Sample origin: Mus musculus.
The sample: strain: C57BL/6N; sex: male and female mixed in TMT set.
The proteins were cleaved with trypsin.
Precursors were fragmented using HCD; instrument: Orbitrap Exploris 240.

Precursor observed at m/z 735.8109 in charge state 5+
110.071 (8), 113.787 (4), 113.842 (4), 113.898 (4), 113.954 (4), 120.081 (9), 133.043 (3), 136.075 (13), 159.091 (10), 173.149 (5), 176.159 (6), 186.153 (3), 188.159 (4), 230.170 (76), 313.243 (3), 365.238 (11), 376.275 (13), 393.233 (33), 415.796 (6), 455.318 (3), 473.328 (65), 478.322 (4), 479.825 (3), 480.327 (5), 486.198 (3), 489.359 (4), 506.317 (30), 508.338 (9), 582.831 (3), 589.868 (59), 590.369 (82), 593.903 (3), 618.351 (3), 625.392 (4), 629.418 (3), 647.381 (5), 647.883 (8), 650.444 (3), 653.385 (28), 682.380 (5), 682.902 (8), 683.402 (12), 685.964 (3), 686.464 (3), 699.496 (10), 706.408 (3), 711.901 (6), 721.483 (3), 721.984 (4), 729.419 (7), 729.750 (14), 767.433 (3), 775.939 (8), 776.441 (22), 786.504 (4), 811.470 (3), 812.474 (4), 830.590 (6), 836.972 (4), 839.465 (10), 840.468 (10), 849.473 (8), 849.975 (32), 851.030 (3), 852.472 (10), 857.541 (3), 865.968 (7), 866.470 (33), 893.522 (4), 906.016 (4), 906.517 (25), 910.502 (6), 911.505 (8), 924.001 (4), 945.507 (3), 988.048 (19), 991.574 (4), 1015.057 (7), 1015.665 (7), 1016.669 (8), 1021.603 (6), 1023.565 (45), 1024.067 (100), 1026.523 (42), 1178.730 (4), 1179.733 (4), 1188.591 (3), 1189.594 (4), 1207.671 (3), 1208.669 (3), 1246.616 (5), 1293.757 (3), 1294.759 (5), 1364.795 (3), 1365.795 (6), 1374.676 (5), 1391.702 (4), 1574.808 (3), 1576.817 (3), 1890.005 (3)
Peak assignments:
y13++ 711.901
y15++ +IH 836.972
y16++ +I 893.522
y18++ +PV 991.574
b9++ 582.831
b10++ +A 618.351
b11++ +Q 682.380
b13++ +LG 767.433
b16 +C[Carbamidomethyl]PV 1890.005
b16++ 945.507
immonium H 110.071
immonium F 120.081
immonium C(cam) 133.043
tag ion 230.170
What it could be:
1) [TMT6plex]-ILEATAHAQAQLGC[Carbamidomethyl]PVIIHPGRNPGAPFQIIR, good, 90%
Elemental formula: C162[13C]4H269N48[15N]O43S; Theoretical neutral mass: 3674.0194 Da; Mass error: -0.4 ppm; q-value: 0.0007; Protein match: N-acetyltaurine hydrolase (Pter, Q60866); Protein positions: 183-214; Organism: Mus musculus; Order not fixed by the main ion series: I1-Q9, L12-G13, P15-V16, I18-H19, P20-R32
Probably mixed in: [TMT6plex]-YLFWADYGQK[TMT6plex]PK[TMT6plex], charge 3, m/z 735.09; its peaks: y1 376.275, y2 473.328, b2 506.317, b3 653.385, y3 830.590, b4 839.465, b5 910.502, y5 1015.665, y6 1178.730, b7 1188.591, y7 1293.757, y8 1364.795